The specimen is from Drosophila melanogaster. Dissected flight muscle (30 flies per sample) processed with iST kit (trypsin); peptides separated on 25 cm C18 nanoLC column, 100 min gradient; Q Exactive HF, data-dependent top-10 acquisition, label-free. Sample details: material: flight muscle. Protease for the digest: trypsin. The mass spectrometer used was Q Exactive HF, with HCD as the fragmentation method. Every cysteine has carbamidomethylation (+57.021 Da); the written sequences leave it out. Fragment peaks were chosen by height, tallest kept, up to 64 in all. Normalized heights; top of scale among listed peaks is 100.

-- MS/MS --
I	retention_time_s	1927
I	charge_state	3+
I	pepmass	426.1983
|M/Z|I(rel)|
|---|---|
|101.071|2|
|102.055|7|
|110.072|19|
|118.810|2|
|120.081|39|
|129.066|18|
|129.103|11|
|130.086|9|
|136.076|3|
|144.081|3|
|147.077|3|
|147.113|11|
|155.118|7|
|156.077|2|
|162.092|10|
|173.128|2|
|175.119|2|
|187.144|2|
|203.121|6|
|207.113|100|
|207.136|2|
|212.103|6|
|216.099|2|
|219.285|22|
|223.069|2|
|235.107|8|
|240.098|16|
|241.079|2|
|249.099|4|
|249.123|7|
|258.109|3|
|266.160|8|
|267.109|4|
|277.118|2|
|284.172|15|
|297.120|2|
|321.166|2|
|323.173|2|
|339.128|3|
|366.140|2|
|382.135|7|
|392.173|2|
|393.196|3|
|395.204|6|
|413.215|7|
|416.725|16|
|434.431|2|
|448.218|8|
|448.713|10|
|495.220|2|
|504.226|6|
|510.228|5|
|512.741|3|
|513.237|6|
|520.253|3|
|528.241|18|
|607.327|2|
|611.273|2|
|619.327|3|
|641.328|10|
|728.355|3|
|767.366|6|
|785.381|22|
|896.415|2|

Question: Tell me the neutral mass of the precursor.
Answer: That works out to 1275.573 Da: (m/z − 1.00728) × 3.

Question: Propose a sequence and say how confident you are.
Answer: SFEQGSLDEHK - 0.99

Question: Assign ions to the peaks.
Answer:
m/z 101.071: imm. Q
m/z 102.055: imm. E
m/z 110.072: imm. H
m/z 120.081: imm. F
m/z 129.103: y1-H2O
m/z 130.086: y1-NH3
m/z 147.113: y1
m/z 207.113: y3++
m/z 235.107: b2
m/z 240.098: int EQ-H2O
m/z 249.099: int EH-H2O
m/z 249.123: int FE-CO
m/z 258.109: int EQ
m/z 266.160: y2-H2O
m/z 267.109: int EH
m/z 277.118: int FE
m/z 284.172: y2
m/z 321.166: y5++
m/z 382.135: int DEH
m/z 393.196: y7++
m/z 395.204: y3-H2O
m/z 413.215: y3
m/z 448.218: y8-H2O++
m/z 448.713: y8-NH3++
m/z 495.220: int LDEH
m/z 510.228: y4-H2O
m/z 512.741: y9-H2O++
m/z 513.237: y9-NH3++
m/z 528.241: y4
m/z 641.328: y5
m/z 728.355: y6
m/z 767.366: y7-H2O
m/z 785.381: y7
m/z 896.415: y8-NH3

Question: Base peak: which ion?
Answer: Peak m/z 207.113 -> y3++: the last 3 residues (EHK), charge 2+.